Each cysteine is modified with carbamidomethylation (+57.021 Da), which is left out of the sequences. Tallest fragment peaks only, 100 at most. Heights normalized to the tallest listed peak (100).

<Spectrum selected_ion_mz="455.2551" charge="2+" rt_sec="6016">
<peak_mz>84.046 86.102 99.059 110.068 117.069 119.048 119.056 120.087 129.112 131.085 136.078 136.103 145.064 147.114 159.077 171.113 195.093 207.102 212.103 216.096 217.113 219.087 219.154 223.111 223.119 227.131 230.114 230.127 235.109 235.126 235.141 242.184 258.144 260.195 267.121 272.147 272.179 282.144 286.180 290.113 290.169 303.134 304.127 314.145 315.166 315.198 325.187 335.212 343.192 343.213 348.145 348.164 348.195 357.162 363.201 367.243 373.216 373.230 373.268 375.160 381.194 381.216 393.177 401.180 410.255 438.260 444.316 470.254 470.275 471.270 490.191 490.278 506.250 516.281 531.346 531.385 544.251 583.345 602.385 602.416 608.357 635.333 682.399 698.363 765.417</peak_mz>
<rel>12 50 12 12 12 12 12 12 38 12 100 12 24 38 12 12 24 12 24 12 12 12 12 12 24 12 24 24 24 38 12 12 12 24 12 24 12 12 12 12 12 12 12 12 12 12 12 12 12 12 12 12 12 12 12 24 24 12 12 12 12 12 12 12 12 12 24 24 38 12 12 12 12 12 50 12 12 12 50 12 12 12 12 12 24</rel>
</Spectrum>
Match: GSYASALLK
Conf.: 0.99
Backbone bonds with an ion: 5 of 8
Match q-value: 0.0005
From protein: tRNA pseudouridine synthase D (truD, P55985)
Residues: 360-368
Taxon: Helicobacter pylori
Observed mass: 908.496 Da
Order taken from the database: G1-Y3, A6-L7
Fragment annotation: 147.114 is y1, 260.195 is y2, 444.316 is y4, 531.346 is y5, 602.385 is y6, 242.184 is y2-H2O, 290.113 is b3-H2O, 212.103 is ASA-H2O internal, 230.114 is ASA internal, 343.192 is ASAL internal, 393.177 is YASA internal, 136.078 is Y immonium

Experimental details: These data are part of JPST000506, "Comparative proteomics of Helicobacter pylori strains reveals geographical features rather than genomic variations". The peptides come from proteins digested with trypsin.